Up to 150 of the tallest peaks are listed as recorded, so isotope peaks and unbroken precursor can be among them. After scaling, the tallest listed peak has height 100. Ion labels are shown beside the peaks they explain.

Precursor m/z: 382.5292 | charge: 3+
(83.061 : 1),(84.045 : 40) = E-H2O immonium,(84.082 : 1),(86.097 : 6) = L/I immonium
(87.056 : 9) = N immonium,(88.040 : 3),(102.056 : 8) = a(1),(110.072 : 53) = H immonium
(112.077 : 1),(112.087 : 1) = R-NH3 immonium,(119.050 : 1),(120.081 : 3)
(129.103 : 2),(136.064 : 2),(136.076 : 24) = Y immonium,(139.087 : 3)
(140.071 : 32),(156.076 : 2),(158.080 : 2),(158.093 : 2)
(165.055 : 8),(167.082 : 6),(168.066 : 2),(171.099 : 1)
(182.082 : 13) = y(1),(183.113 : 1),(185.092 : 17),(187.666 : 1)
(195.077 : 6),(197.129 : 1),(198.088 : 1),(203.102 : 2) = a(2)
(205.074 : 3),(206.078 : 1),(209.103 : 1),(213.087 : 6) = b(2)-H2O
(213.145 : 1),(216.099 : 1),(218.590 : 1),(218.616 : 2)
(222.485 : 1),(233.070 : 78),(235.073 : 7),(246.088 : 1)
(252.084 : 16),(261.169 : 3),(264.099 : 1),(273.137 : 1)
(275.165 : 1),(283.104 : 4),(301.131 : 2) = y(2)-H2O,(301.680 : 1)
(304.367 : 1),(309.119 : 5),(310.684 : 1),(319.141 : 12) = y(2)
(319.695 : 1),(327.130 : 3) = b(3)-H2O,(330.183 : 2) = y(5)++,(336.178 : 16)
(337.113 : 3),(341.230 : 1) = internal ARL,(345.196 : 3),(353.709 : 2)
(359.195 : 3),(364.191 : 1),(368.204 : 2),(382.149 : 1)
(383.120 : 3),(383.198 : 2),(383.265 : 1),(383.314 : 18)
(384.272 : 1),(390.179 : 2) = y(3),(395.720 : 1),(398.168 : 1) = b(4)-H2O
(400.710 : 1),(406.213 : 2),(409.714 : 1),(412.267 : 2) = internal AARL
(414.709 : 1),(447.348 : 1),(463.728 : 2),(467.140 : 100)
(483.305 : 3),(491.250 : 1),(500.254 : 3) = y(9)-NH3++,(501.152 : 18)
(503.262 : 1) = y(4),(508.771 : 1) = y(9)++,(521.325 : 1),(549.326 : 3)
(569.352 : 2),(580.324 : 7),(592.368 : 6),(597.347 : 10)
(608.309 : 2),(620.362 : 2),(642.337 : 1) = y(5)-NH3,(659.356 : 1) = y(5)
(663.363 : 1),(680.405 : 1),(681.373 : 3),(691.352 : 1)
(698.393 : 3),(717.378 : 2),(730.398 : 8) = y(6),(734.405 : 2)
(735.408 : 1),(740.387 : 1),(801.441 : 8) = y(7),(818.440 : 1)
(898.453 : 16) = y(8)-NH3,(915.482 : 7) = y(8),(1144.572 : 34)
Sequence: ETNAARLAHY - firm, 99%
Mods: none
Elemental formula: C49H76N16O16
Monoisotopic mass: 1144.5625 Da
Backbone bonds with an ion: 9 of 9
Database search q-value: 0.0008
Protein match: Carnitine O-acetyltransferase (CRAT, P43155)
Residues: 597-606
Protein's organism: Homo sapiens
Precursor neutral mass: 1144.566 Da

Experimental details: Organism: Homo sapiens. Recorded for this sample: extract: MHC class I immunoprecipitated peptides. Protease digestion: not performed. MS/MS acquired on orbitrap.